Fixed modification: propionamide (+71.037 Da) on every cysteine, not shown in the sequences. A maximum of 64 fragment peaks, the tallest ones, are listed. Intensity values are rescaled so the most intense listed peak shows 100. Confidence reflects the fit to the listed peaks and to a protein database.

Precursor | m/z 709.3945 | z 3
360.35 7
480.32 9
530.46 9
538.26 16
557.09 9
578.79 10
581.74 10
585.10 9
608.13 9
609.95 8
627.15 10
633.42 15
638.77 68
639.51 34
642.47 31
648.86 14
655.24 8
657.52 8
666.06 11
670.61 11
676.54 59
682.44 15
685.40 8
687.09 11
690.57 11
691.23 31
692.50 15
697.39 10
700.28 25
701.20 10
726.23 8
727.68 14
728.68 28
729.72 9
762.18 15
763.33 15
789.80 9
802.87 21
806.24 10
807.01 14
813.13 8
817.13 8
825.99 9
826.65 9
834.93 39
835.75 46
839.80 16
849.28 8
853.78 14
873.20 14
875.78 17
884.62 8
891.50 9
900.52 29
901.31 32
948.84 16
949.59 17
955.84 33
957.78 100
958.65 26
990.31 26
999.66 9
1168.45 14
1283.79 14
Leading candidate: VLNMGSIKPIDREAIEAAAK
Probability: 99%
PTMs: none; Chemical formula: C92H160N26O29S; Calculated mass: 2125.1565 Da; Precursor error: +2.4 ppm; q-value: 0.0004; From protein: Transketolase (CPZ25_010840, A0A4P9CAR2); Organism: Eubacterium maltosivorans; Order not fixed by the main ion series: S6-K8, P9-E13, A14-E16, A17-K20
Peaks accounted for:
y4: 360.35
y12: 1283.79
y12++: 642.47
y15+++ +SIK: 538.26
y16++ +G: 834.93
y16+++: 557.09
y17++ +M: 900.52
y18++ +N: 957.78
y18+++: 638.77
y19+++ +L: 676.54
b13++: 727.68
b7-H2O or y13-H2O++: 697.39
y14++ or b14++: 763.33

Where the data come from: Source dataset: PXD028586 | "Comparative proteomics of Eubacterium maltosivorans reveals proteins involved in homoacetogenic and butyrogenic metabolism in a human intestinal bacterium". In terms of species, the sample is from Eubacterium maltosivorans. Cells harvested at late exponential phase; in-stage-tip preparation with DTT reduction, acrylamide alkylation, on-tip trypsin digestion on C18 membranes; nanoLC-MS/MS on an LTQ-Orbitrap XL. Sample conditions: material: cells; time: late exponential phase. Protease for the digest: trypsin. Fragmentation technique: CID. Fragment masses are of low resolution, good to about 0.5 m/z.